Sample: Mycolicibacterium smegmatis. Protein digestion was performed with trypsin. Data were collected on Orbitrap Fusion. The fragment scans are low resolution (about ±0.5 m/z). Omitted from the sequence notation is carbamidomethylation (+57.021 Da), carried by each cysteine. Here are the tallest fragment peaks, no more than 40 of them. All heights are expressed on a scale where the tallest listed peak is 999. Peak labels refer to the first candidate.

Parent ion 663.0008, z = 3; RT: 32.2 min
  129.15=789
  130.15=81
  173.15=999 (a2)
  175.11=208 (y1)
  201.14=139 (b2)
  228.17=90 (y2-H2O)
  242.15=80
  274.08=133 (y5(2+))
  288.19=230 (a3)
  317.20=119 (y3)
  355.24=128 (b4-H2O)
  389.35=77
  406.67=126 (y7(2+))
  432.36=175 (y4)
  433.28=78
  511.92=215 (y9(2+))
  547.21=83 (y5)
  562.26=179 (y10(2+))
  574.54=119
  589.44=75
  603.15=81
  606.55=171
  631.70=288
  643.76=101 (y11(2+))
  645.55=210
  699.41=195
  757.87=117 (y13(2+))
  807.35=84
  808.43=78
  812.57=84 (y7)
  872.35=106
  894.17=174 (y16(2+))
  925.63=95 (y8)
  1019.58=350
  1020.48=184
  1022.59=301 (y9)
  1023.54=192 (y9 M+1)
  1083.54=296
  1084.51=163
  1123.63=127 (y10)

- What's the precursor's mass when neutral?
  1985.981 Da, which is the difference m/z − 1.00728 multiplied by 3.

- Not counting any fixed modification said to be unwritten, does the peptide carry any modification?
  No modification to report.

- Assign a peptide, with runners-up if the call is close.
  SIDGTVQYTPLHKDDAAR
Posterior probability: 99%
Other possibilities: none found

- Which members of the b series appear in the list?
  b2.